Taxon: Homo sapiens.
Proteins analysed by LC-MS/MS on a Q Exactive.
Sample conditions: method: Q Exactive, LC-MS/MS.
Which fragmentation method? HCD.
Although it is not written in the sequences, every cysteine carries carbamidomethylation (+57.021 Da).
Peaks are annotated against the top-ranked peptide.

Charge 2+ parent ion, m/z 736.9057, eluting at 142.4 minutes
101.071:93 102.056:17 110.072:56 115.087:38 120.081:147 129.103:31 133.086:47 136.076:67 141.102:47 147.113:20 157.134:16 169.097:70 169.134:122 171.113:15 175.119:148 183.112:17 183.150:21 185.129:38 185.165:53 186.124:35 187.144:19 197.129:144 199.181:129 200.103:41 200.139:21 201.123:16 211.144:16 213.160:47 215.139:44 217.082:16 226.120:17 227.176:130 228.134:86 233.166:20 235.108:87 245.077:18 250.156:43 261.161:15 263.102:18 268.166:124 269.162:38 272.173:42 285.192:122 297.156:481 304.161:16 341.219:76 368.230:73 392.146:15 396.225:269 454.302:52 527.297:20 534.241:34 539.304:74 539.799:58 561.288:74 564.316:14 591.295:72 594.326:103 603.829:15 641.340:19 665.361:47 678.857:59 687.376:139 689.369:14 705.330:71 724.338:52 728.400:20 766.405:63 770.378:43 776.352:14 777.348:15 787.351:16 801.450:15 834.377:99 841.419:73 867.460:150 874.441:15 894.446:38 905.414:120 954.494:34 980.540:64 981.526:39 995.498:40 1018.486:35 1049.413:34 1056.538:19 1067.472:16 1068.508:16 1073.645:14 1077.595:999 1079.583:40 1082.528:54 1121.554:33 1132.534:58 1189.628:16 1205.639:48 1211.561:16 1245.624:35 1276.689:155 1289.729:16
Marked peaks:
- 175.119: y1 +R
- 304.161: y2 +E
- 564.316: y4 +FL
- 665.361: y5 +T
- 766.405: y6 +T
- 867.460: y7 +T
- 980.540: y8 +I
- 1077.595: y9 +P
- 539.304: y9^2
- 1276.689: y11 +AQ
- 687.376: y12^2 +P
- 197.129: b2 +VP
- 268.166: b3 +A
- 396.225: b4 +Q
- 594.326: y10-18^2
- 678.857: y12-17^2
- 250.156: b3-18
- 169.134: a2
- 368.230: a4
- 728.400: parent-17^2
- 141.102: int(PA-28)
- 169.097: int(PA)
- 183.150: int(PI-28)
- 187.144: int(IT-28)
- 200.103: int(AQ)
- 211.144: int(PI)
- 215.139: int(IT)
- 226.120: int(QP)
- 233.166: int(FL-28)
- 261.161: int(FL)
- 297.156: int(PAQ)
- 101.071: Imm-Q
- 102.056: Imm-E
- 120.081: Imm-F
Match: VPAQPITTTFLER
Chance of being right: 90%
Lower-ranked matches: none
Modified residues: none
Elemental formula: C67H109N17O20
Calculated monoisotopic mass: 1471.8035 Da
Mass error: -4.5 ppm
Protein match: Amine oxidase [flavin-containing] B (MAOB, P27338)
Position in protein: 472-484
Measured neutral mass: 1471.797 Da
Stretches of unproven order: F10-L11
Probable co-eluting peptide: DFESTGLYSAMPR (2+, m/z 737.33): b2 263.102, y2 272.173, b3 392.146, y8 894.446, y9 995.498, y10 1082.528